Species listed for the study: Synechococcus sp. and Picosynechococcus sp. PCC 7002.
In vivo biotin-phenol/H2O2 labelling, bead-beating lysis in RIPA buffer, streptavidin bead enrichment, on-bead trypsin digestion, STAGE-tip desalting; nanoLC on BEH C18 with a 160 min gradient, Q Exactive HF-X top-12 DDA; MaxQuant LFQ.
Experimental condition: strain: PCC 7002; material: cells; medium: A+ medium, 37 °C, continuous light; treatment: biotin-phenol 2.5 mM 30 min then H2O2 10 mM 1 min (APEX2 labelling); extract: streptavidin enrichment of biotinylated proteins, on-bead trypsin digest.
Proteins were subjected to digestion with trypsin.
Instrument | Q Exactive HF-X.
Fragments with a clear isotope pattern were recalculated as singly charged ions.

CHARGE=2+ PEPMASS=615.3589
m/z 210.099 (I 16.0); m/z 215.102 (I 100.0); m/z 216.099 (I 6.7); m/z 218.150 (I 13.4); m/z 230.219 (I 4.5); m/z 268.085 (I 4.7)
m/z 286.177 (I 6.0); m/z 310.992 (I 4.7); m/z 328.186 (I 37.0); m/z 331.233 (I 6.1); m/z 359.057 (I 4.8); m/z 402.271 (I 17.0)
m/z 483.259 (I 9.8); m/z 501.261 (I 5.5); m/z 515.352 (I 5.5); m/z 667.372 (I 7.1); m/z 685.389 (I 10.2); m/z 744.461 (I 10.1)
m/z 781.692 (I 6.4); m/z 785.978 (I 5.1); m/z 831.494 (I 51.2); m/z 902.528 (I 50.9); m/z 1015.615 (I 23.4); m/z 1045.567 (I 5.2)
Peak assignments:
* 218.150 = y2 +AK
* 331.233 = y3 +L
* 402.271 = y4 +A
* 515.352 = y5 +L
* 744.461 = y7 +QT
* 831.494 = y8 +S
* 902.528 = y9 +A
* 1015.615 = y10 +L
* 215.102 = b2 +DV
* 328.186 = b3 +L
* 216.099 = internal SQ
* 286.177 = internal TLA
Candidate sequences: {"DVLASQTLALAK": 0.99}
Modified residues: none; Calculated mass: 1228.7027 Da; Explained intensity: 80%; Cleavages seen: 8 of 11; Protein match: 3-isopropylmalate dehydratase large subunit (leuC, B1XLQ6); Protein positions: 152-163; Measured neutral mass: 1228.703 Da; Order taken from the database: D1-V2, Q6-T7, A11-K12